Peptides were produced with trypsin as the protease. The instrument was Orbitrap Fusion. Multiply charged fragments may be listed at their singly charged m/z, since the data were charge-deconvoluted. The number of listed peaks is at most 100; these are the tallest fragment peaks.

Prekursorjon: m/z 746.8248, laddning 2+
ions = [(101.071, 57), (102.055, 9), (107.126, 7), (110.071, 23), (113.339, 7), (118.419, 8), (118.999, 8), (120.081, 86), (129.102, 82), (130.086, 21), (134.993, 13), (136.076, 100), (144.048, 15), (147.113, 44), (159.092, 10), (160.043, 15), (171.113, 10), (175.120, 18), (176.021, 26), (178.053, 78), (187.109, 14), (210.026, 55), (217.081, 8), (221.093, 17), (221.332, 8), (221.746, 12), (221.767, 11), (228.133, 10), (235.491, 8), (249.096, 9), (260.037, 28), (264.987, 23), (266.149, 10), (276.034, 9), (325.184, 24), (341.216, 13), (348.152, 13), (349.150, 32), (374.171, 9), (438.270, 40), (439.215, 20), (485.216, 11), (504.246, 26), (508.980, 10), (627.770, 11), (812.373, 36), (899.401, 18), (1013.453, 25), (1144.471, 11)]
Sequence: YGQMNSPFEYEK
Est. probability: 99%
Mods: none; Molecular formula: C67H93N15O22S; Theoretical neutral mass: 1491.6340 Da; Precursor mass error: +0.7 ppm; Share of listed intensity explained: 49%; Bonds covered: 7 of 11; Measured neutral mass: 1491.635 Da
What each peak is: 101.071 = imm. Q, 102.055 = imm. E, 120.081 = imm. F, 129.102 = y1-18, 130.086 = y1-17, 136.076 = imm. Y, 147.113 = y1, 221.093 = b2, 349.150 = b3, 374.171 = int. PFE, 439.215 = y3, 627.770 = y10-18^2, 812.373 = y6, 899.401 = y7, 1013.453 = y8